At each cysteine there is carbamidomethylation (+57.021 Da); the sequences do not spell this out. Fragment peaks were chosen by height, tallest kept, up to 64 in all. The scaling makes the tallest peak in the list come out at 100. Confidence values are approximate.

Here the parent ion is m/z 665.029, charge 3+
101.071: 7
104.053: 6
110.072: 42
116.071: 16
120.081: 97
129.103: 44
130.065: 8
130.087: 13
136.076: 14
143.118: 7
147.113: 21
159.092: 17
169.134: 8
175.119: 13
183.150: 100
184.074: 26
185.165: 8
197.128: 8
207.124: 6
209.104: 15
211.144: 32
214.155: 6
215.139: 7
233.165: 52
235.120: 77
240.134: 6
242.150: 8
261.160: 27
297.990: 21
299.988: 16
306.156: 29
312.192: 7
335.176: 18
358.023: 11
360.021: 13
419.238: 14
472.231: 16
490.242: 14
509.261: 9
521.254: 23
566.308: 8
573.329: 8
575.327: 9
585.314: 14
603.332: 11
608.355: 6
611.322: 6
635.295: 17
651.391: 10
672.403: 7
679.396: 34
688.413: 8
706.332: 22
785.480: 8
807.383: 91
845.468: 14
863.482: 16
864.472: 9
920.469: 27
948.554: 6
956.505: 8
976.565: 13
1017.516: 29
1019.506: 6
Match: FILPHAPSIPITANWGMK
Match confidence: firm
Lower-ranked matches: none
Modified residues: none | Molecular formula: C95H145N23O22S | Calculated monoisotopic mass: 1992.0655 Da | Bonds covered: 12 of 17 | Source protein: Acyl-protein thioesterase 1 (B2J23.070, Q9HFJ5) | Protein's organism: Neurospora crassa | Neutral mass: 1992.065 Da
Identified fragments:
y1	147.113
y3	335.176
y4	521.254
y5	635.295
y6	706.332
y7	807.383
y8	920.469
y9	1017.516
y9(2+)	509.261
b2	261.160
b5	608.355
b6	679.396
b8	863.482
b9	976.565
y1-18	129.103
y1-17	130.087
b8-18	845.468
a2	233.165
internal LP-28	183.150
internal IT-18	197.128
internal PH-28	207.124
internal HA	209.104
internal LP	211.144
internal IT	215.139
internal PH	235.120
internal PHA	306.156
internal PIT	312.192
internal LPHA	419.238
internal PHAPS	490.242
imm M	104.053
imm H	110.072
imm F	120.081
imm W	159.092

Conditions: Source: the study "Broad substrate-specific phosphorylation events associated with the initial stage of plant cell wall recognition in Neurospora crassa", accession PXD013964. Species of origin: Neurospora crassa. Enzyme: trypsin. The instrument used was Q Exactive.